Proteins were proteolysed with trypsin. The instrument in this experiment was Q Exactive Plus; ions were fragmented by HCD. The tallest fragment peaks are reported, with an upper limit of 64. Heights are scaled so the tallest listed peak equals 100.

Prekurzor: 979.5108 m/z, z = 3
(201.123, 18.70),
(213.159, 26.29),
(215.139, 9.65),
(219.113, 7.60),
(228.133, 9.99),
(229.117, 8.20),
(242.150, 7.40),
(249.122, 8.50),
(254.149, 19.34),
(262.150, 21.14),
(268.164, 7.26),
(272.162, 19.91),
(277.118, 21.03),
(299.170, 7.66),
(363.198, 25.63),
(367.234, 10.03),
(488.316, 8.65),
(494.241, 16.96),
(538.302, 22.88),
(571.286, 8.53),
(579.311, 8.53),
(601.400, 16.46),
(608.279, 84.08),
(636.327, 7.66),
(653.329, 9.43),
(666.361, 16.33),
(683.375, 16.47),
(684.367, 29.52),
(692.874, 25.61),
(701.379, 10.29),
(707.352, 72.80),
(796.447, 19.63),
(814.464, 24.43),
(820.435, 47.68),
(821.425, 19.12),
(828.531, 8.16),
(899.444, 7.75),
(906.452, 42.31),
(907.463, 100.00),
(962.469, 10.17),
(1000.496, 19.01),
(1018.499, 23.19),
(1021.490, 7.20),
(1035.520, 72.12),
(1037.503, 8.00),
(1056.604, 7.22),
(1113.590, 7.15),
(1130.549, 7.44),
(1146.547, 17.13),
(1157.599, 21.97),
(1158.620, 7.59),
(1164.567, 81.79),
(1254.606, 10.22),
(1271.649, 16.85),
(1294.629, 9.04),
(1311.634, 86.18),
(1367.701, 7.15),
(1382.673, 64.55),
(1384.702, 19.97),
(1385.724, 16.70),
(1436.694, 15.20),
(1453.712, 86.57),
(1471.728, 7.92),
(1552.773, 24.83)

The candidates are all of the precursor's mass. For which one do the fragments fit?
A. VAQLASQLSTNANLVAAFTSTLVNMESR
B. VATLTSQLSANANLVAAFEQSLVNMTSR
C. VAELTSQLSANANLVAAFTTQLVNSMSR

Candidate B.

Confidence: very high, 99%
Peak identities:
  201.123 LS internal
  213.159 LV internal
  215.139 TL internal
  219.113 AF internal
  228.133 NL internal
  242.150 QL internal
  249.122 FE-CO internal
  254.149 b(3)-H2O+
  262.150 y(2)+
  272.162 b(3)+
  277.118 FE internal
  299.170 ANL internal
  363.198 y(3)+
  367.234 b(4)-H2O+
  494.241 y(4)+
  608.279 y(5)+
  683.375 b(7)-H2O+
  701.379 b(7)+
  707.352 y(6)+
  796.447 b(8)-H2O+
  814.464 b(8)+
  820.435 y(7)+
  907.463 y(8)+
  1018.499 y(19)++
  1035.520 y(9)+
  1146.547 y(10)-H2O+
  1157.599 b(12)+
  1164.567 y(10)+
  1271.649 b(13)+
  1294.629 y(11)-NH3+
  1311.634 y(11)+
  1367.701 b(14)-NH3+
  1382.673 y(12)+
  1436.694 y(13)-NH3+
  1453.712 y(13)+
  1552.773 y(14)+